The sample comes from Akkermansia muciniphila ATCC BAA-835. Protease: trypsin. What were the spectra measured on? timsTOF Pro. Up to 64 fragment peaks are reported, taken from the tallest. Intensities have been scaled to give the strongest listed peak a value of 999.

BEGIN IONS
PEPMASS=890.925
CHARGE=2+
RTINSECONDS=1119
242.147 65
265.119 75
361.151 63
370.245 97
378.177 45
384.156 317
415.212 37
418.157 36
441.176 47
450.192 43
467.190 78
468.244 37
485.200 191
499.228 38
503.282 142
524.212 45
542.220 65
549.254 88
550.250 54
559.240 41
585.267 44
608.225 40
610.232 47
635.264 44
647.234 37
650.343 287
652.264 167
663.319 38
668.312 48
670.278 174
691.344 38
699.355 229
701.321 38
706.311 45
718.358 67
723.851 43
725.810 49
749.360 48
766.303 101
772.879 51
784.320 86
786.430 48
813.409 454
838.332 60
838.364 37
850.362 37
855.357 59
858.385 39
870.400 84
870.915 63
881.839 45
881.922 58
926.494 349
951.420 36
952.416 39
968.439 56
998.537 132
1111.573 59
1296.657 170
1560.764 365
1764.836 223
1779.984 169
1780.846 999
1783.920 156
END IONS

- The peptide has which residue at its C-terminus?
  Residue: lysine (K).

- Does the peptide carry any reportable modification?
  No.

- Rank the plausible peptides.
  GYYTGQNALYFDQIK - 0.99

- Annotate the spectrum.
  1780.846 -> parent, 813.409 -> y(6), 1560.764 -> y(13), 926.494 -> y(7), 384.156 -> b(3), 650.343 -> y(5), 699.355 -> y(12)++, 485.200 -> b(4), 670.278 -> b(6), 1296.657 -> y(11), 652.264 -> b(6)-H2O, 503.282 -> y(4), 766.303 -> b(7)-H2O, 370.245 -> y(3)-H2O, 784.320 -> b(7), 467.190 -> b(4)-H2O, 242.147 -> int. QI, 542.220 -> b(5), 838.332 -> b(8)-NH3, 855.357 -> b(8), 1111.573 -> y(9), 881.922 -> parent-H2O++, 968.439 -> b(9), 524.212 -> b(5)-H2O, 450.192 -> int. YTGQ, 952.416 -> b(9)-NH3 M+1, 951.420 -> b(9)-NH3

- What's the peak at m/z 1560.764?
  The ion observed at m/z 1560.764 is y(13). It represents the last 13 residues (YTGQNALYFDQIK), charge 1+.

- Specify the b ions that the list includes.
  b3, b4, b5, b6, b7, b8 and b9.

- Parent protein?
  Uncharacterized protein (Amuc_1034, B2UQX5), residues 220 to 234.

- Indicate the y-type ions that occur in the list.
  y4, y5, y6, y7, y9, y11, y12 and y13.